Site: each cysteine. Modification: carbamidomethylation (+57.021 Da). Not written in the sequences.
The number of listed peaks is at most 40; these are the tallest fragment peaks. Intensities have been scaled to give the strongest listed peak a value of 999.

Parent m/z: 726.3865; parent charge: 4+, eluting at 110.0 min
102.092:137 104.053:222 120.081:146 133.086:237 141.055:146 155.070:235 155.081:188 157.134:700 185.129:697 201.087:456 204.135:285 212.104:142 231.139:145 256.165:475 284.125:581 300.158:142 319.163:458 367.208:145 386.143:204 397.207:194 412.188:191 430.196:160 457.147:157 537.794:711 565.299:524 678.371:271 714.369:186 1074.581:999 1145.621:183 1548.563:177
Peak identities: 204.135 (y2 +GK); 319.163 (y3 +N(+0.98)); 565.299 (y5 +FV); 678.371 (y6 +I); 1074.581 (y10); 537.794 (y10 2+); 1145.621 (y11 +A); 185.129 (b2 +AL); 256.165 (b3 +A); 714.369 (b9); 157.134 (a2); 155.081 (PG internal); 201.087 (AE internal); 284.125 (PGE internal); 300.158 (GEL internal); 397.207 (PGEL internal); 104.053 (imm(M)); 120.081 (imm(F))
Matches:
- ALAAGASTAMLGSLLAGTAEAPGELIFVN(+0.98)GK [probable]
Theoretical neutral mass: 2901.5158 Da | Precursor error: +0.4 ppm | Backbone bonds with an ion: 9 of 30 | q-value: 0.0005

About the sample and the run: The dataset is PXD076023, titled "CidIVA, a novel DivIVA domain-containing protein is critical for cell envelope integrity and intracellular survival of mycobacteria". Sample details: organism: Mycobacterium smegmatis; material: cell lysate immunoprecipitate; treatment: anti-FLAG pull-down; time: 12 h growth. The digestion used trypsin. MS2 spectra: HCD, acquired on orbitrap.